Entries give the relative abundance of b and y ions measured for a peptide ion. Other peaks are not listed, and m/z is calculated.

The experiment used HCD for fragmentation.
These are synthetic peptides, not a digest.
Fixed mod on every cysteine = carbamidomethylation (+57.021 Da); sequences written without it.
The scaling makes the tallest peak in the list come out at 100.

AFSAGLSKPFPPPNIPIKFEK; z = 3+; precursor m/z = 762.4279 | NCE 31
762.414 100 (b8)
762.435 100 (y13++)
761.456 88 (y6)
640.374 87 (y11++)
762.914 60 (b15++)
1085.635 57 (y9)
1006.536 56 (b10)
591.848 52 (y10++)
1182.688 47 (y10)
990.569 34 (y18++)
306.145 27 (b3)
543.321 25 (y9++)
1279.741 24 (y11)
423.224 18 (y3)
147.113 16 (y1)
1523.862 15 (y13)
551.319 15 (y4)
381.231 15 (y6++)
634.320 14 (b7)
826.482 12 (y14++)
988.583 10 (y8)
552.298 10 (b11++)
859.467 7 (b9)
430.237 7 (b9++)
664.403 6 (y5)
600.824 6 (b12++)
1103.588 6 (b11)
219.113 5 (b2)
503.771 4 (b10++)
547.287 4 (b6)

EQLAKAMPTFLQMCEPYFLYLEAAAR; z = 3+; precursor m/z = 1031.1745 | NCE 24
1313.689 100 (y11)
657.348 36 (y11++)
772.402 33 (b7)
906.504 31 (y8)
793.420 31 (y7)
679.860 28 (b12++)
1117.571 25 (b10)
630.357 24 (y6)
1230.655 23 (b11)
517.273 21 (y5)
1442.731 18 (y12)
1602.762 18 (y13)
1053.573 17 (y9)
1358.714 13 (b12)
641.362 13 (b6)
175.119 12 (y1)
388.230 12 (y4)
615.831 11 (b11++)
745.381 11 (b13++)
246.156 11 (y2)
317.193 10 (y3)
559.289 9 (b10++)
825.396 7 (b14++)

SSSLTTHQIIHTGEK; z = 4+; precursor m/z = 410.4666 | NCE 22
488.932 100 (y13+++)
632.836 83 (y11++)
517.942 36 (y14+++)
175.071 32 (b2)
459.921 23 (y12+++)
689.378 20 (y12++)
422.226 20 (y11+++)
582.312 15 (y10++)
531.788 15 (y9++)
571.283 10 (y5)
434.225 10 (y4)
147.113 6 (y1)
684.367 5 (y6)
286.145 3 (y5++)
388.544 3 (y10+++)
463.259 2 (y8++)
925.510 2 (y8)
375.187 2 (b4)
732.894 2 (y13++)
354.861 1 (y9+++)

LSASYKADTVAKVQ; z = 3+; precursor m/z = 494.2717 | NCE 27
147.076 100 (y1)
667.869 97 (b13++)
618.335 84 (b12++)
684.362 82 (y13++)
640.846 67 (y12++)
201.123 30 (b2)
246.145 24 (y2)
605.327 22 (y11++)
445.277 19 (y4)
480.280 11 (y9++)
831.457 10 (y8)
561.811 10 (y10++)
374.240 8 (y3)
544.345 6 (y5)
645.393 6 (y6)
760.420 5 (y7)
836.415 3 (b8)
937.463 2 (b9)
959.552 2 (y9)
650.351 1 (b6)
272.676 1 (y5++)
1036.531 1 (b10)
323.200 1 (y6++)

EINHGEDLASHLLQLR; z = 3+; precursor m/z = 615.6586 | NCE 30
642.430 100 (y5)
529.346 96 (y4)
676.370 80 (y12++)
390.248 55 (y6++)
525.825 48 (y9++)
744.900 45 (y13++)
433.764 39 (y7++)
801.921 39 (y14++)
866.521 33 (y7)
795.327 29 (b7)
779.489 29 (y6)
602.273 28 (b11++)
416.262 27 (y3)
175.119 23 (y1)
1066.480 22 (b10)
658.815 20 (b12++)
979.448 17 (b9)
243.134 14 (b2)
494.236 13 (b4)
469.283 13 (y8++)
908.411 13 (b8)
937.558 11 (y8)
357.177 10 (b3)
288.203 5 (y2)
583.338 5 (y10++)
647.859 4 (y11++)
454.709 3 (b8++)
1351.733 3 (y12)
490.228 3 (b9++)

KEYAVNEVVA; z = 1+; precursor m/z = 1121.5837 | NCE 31
591.314 100 (b5)
933.468 98 (b8)
834.399 74 (b7)
492.245 44 (b4)
1032.536 44 (b9)
258.145 31 (b2)
705.357 24 (b6)
421.208 22 (b3)

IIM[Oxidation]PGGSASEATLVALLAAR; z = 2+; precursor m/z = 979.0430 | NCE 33
1583.875 100 (y17)
792.441 71 (y17++)
374.211 45 (b3)
227.175 44 (b2)
1214.710 33 (y12)
998.636 30 (y10)
927.599 23 (y9)
1285.747 22 (y13)
614.398 21 (y6)
1127.678 19 (y11)
713.467 16 (y7)
1429.801 14 (y15)
826.551 14 (y8)
1372.779 13 (y14)
1486.822 11 (y16)
430.277 11 (y4)
317.193 10 (y3)
865.959 9 (y18++)
543.361 8 (y5)
175.119 5 (y1)
246.156 4 (y2)
672.339 2 (b7)
743.376 2 (b8)
585.307 1 (b6)
528.285 1 (b5)

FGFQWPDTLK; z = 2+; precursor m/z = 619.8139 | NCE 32
573.324 100 (y5)
759.404 72 (y6)
205.097 27 (b2)
1091.552 21 (y9)
147.113 17 (y1)
361.245 16 (y3)
352.166 13 (b3)
887.462 11 (y7)
260.197 10 (y2)
480.224 9 (b4)
476.271 7 (y4)
1034.531 7 (y8)
666.303 6 (b5)
287.166 2 (y5++)

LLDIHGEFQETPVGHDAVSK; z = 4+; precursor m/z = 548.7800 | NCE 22
655.982 100 (y18+++)
693.676 40 (y19+++)
227.175 17 (b2)
455.243 13 (y9++)
505.767 8 (y10++)
570.288 8 (y11++)
617.639 6 (y17+++)
527.272 5 (b9++)
579.945 5 (y16+++)
634.318 4 (y12++)
909.479 4 (y9)
591.793 3 (b10++)
713.358 3 (y7)
342.202 3 (b3)
472.237 2 (y13+++)
800.884 2 (y15++)
642.317 2 (b11++)
707.852 2 (y13++)
423.214 2 (y12+++)
389.708 2 (b7++)
925.478 2 (b8)
463.243 2 (b8++)
147.113 1 (y1)
778.409 1 (b7)
337.514 1 (y10+++)
519.277 1 (y5)
234.145 1 (y2)
303.831 1 (y9+++)
296.676 1 (b5++)
357.182 1 (y7++)

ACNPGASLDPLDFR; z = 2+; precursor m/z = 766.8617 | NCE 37
647.351 100 (y5)
322.187 74 (y2)
232.075 21 (b2)
1187.605 17 (y11)
962.494 10 (y8)
1090.553 9 (y10)
762.378 9 (y6)
175.119 7 (y1)
1033.531 6 (y9)
875.462 5 (y7)
346.118 3 (b3)
437.214 3 (y3)
594.306 3 (y11++)
1301.648 2 (y12)
571.229 1 (b6)
550.298 1 (y4)
500.192 1 (b5)
658.261 1 (b7)
771.345 1 (b8)
443.171 1 (b4)

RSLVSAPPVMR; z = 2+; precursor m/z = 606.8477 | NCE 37
175.119 100 (y1)
614.362 93 (b6)
757.403 47 (y7)
599.333 40 (y5)
1056.587 39 (y10)
356.211 29 (b7++)
907.536 28 (b9)
969.555 24 (y9)
1038.576 24 (b10)
856.471 24 (y8)
670.370 12 (y6)
543.325 11 (b5)
307.685 10 (b6++)
404.737 8 (b8++)
306.159 7 (y2)
456.293 6 (b4)
357.224 6 (b3)
244.140 6 (b2)
502.281 5 (y4)
405.228 4 (y3)
300.170 3 (y5++)

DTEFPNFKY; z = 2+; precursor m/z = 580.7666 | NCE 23
668.340 100 (y5)
815.409 58 (y6)
346.124 41 (b3)
944.451 41 (y7)
217.082 28 (b2)
493.193 18 (b4)
310.176 15 (y2)
182.081 14 (y1)
851.357 12 (b7)
334.674 7 (y5++)
457.245 5 (y3)
571.287 5 (y4)
472.729 5 (y7++)
979.452 5 (b8)
523.253 3 (y8++)
408.208 3 (y6++)
704.289 2 (b6)
490.230 2 (b8++)
590.246 1 (b5)
1045.499 1 (y8)